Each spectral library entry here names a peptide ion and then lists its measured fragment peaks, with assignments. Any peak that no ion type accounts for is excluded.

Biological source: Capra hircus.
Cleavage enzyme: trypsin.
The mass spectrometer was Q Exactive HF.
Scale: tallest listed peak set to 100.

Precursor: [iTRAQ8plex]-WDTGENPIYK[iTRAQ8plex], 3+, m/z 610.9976
	'102.055','21' = Imm-E
	'136.076','28' = Imm-Y
	'159.076','4' = internal TG
	'159.092','7' = Imm-W
	'183.149','58' = internal PI-CO
	'187.071','12' = internal GE
	'211.144','11' = internal PI
	'305.209','22' = cleaved tag
	'451.314','60' = y1
	'463.295','11' = a1
	'491.288','26' = b1
	'606.315','51' = b2
	'614.378','100' = y2
	'689.353','4' = b3-H2O
	'707.365','17' = b3
	'727.457','13' = y3
	'746.372','4' = b4-H2O
	'764.385','21' = b4
	'824.513','9' = y4
	'865.429','13' = a5
	'893.425','46' = b5
	'979.475','10' = a6
	'989.450','5' = b6-H2O
	'990.450','7' = b6-NH3
	'1007.470','76' = b6
Conf.: confident

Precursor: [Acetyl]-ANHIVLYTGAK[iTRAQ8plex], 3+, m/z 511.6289
	'101.071','7' = internal GA-CO
	'110.071','34' = Imm-H
	'129.066','4' = internal GA
	'131.081','4' = internal TG-CO
	'136.076','100' = Imm-Y
	'141.065','3' = internal TG-H2O
	'159.077','8' = internal TG
	'223.156','3' = internal HI-CO
	'251.147','2' = internal HI
	'261.680','2' = y2^2+
	'305.209','6' = cleaved tag
	'337.162','21' = a3
	'348.130','4' = b3-NH3
	'365.157','58' = b3
	'450.245','8' = a4
	'451.314','35' = y1
	'461.218','2' = b4-NH3
	'478.241','46' = b4
	'522.349','11' = y2
	'549.315','2' = a5
	'560.286','2' = b5-NH3
	'577.308','49' = b5
	'579.375','14' = y3
	'662.397','2' = a6
	'680.416','4' = y4
	'690.395','16' = b6
Conf.: confident

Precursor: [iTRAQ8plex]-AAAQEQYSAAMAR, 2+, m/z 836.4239
	'101.071','14' = Imm-Q
	'112.087','15' = Imm-R-NH3
	'175.119','71' = y1
	'376.248','100' = b1
	'447.284','55' = b2
	'518.318','22' = b3
	'769.364','17' = y7
	'775.422','20' = b5
	'897.427','33' = y8
	'1026.460','26' = y9
	'1154.530','20' = y10
	'1225.572','32' = y11
	'1296.614','63' = y12
Conf.: confident

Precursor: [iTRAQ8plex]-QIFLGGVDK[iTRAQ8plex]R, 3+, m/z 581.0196
	'101.072','12' = Imm-Q
	'157.097','13' = internal GV
	'175.120','32' = y1
	'233.166','15' = internal IF-CO
	'261.162','10' = internal IF
	'304.211','100' = y2^2+
	'405.273','12' = a1
	'433.267','97' = b1
	'468.279','15' = y6^2+
	'524.823','8' = y7^2+
	'546.350','39' = b2
	'598.355','17' = y8^2+
	'607.417','45' = y2
	'654.899','7' = y9^2+
	'665.426','8' = a3
	'693.422','17' = b3
	'878.535','10' = y5
	'935.557','43' = y6
	'1031.599','7' = y7-NH3
	'1048.645','22' = y7
	'1134.664','11' = b8
	'1195.727','21' = y8
Conf.: confident